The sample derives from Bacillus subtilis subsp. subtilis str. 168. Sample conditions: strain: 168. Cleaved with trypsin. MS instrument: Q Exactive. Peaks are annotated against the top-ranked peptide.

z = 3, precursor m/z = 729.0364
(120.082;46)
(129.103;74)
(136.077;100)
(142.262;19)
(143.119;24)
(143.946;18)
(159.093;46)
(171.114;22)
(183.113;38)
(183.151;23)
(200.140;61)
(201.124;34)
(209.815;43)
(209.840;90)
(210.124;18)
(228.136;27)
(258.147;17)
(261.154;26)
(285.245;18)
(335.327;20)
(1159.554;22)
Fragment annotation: y2+ +NK 261.154, y9+ 1159.554, b2+ +QV 228.136, y1-H2O+ 129.103, b2-H2O+ 210.124, a2+ 200.140, GLS internal 258.147, imm F 120.082, imm W 159.093
Proposed peptide: QVLGLSADELHEVFAEWNK, probability 60%; else none of these, probability 40%
Measured neutral mass: 2184.087 Da